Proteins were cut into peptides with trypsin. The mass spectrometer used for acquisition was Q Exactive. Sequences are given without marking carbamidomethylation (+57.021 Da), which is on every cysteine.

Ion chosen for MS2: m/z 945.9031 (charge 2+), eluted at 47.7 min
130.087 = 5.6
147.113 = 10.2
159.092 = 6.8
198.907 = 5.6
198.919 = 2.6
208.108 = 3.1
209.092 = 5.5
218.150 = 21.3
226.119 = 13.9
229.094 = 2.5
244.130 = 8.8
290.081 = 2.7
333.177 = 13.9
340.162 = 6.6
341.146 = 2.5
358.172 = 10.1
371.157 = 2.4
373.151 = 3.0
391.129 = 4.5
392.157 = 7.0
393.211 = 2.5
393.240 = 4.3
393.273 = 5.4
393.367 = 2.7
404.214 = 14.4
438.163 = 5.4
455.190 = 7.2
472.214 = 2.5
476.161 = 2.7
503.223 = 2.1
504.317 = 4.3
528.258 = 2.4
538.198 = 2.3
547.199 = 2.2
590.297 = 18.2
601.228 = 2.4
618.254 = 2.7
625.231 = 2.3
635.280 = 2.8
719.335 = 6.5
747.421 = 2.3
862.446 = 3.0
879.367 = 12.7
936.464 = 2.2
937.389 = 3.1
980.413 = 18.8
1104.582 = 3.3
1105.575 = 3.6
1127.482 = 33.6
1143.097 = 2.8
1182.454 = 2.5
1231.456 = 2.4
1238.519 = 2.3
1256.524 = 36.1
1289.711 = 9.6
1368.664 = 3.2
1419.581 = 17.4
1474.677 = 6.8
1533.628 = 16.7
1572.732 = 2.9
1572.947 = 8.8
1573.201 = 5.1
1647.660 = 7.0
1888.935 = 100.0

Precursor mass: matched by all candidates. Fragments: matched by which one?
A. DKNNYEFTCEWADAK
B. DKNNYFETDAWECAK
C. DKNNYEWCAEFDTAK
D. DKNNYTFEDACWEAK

Chosen: A (DKNNYEFTCEWADAK).

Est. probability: 99%
Marked peaks:
y1-17: 130.087
y1: 147.113
Imm-W: 159.092
y2: 218.150
b2-18: 226.119
int. NN: 229.094
b2: 244.130
int. CE: 290.081
y3: 333.177
b3-18: 340.162
b3-17: 341.146
b3: 358.172
int. WAD: 373.151
int. TCE: 391.129
int. NNY: 392.157
y4: 404.214
b4-17: 455.190
b4: 472.214
int. CEW: 476.161
int. EFTC: 538.198
int. CEWA: 547.199
y5: 590.297
b5-17: 618.254
b5: 635.280
y6: 719.335
y7: 879.367
p-17^2: 937.389
y8: 980.413
y9: 1127.482
y10-18: 1238.519
y10: 1256.524
y11: 1419.581
y12: 1533.628
y13: 1647.660